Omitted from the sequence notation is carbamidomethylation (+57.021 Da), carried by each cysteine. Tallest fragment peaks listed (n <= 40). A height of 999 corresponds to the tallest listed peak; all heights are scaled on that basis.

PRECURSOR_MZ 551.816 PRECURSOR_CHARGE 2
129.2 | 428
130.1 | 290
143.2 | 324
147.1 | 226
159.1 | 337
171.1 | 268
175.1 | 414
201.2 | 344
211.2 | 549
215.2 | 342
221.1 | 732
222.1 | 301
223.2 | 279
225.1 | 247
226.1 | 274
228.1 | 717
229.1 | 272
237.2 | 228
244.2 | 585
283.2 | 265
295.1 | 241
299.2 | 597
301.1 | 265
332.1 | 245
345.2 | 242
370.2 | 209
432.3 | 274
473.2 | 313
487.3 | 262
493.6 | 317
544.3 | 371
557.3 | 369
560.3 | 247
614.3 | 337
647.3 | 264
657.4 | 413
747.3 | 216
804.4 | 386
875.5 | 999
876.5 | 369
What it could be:
* VQAFLAGATPK (confidence 99%)
PTMs: none
Matched intensity: 43%
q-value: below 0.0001
Protein: Leucine--tRNA ligase (leuS, A0R7H5)
Species: Mycolicibacterium smegmatis
Order taken from the database: V1-Q2, G7-A8
Fragment annotation: 147.1 is y1, 244.2 is y2, 345.2 is y3, 473.2 is y5, 237.2 is y5++, 544.3 is y6, 657.4 is y7, 804.4 is y8, 875.5 is y9, 228.1 is b2, 299.2 is b3, 129.2 is y1-H2O, 226.1 is y2-H2O, 876.5 is y9 13C

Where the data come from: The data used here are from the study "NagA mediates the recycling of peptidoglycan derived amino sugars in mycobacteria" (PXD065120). Taxonomy: Mycolicibacterium smegmatis. Sample details: material: whole cells; medium: Middlebrook 7H9; time: mid-exponential phase (OD600 0.8); genotype: wild type. Proteins were subjected to digestion with trypsin. Instrument for these spectra: Orbitrap Fusion. Fragment m/z values are accurate only to about 0.5.